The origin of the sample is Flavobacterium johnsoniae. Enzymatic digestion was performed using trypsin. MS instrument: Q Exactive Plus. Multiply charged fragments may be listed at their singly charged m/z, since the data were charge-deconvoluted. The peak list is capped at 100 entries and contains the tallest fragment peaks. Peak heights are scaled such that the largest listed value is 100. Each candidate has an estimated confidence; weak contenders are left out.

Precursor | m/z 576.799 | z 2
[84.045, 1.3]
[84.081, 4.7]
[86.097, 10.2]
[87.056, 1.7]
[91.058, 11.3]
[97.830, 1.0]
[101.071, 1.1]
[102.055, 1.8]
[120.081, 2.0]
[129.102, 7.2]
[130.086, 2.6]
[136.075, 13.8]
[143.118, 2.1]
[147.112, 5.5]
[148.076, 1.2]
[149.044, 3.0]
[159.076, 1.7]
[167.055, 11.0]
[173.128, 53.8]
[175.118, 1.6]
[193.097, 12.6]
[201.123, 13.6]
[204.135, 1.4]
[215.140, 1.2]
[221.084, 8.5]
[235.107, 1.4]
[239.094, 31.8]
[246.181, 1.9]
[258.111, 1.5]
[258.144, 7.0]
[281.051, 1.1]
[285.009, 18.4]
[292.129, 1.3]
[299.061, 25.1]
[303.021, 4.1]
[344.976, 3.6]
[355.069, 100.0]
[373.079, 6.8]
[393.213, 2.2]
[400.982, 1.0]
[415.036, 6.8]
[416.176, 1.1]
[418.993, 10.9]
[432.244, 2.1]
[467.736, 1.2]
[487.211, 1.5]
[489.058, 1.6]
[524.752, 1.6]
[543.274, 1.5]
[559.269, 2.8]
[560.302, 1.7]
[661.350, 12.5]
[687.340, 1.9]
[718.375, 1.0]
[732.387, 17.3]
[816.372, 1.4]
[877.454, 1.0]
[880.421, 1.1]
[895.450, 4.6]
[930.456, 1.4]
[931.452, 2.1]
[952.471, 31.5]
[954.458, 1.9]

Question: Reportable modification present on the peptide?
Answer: Yes. On the peptide: carbamidomethylation on E8.

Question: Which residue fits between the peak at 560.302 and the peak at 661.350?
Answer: Observed difference: 101.048. Matching residue: threonine (T). Residue mass: 101.048.

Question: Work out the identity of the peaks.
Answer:
147.11	y1 +K
246.18	y2 +V
432.24	y3 +E(+57.02)
560.30	y4 +Q
661.35	y5 +T
732.39	y6 +A
895.45	y7 +Y
952.47	y8 +G
201.12	b2 +SL
258.14	b3 +G
129.10	y1-H2O
130.09	y1-NH3
543.27	y4-NH3
467.74	y8-H2O 2+
173.13	a2
292.13	int GYA
416.18	int TQE(+57.02)
487.21	int ATQE(+57.02)
84.05	imm(Q-NH3)
84.08	imm(K-NH3)
86.10	imm(L/I)
101.07	imm(Q)
136.08	imm(Y)

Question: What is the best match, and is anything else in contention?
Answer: SLGYATQE(+57.02)VK (good)

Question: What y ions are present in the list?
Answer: y1, y2, y3, y4, y5, y6, y7 and y8.

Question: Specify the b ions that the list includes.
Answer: b2 and b3.

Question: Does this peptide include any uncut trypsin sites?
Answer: No.

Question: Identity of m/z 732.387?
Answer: You are looking at y6 at m/z 732.387, which corresponds to the last 6 residues (ATQEVK), charge 1+.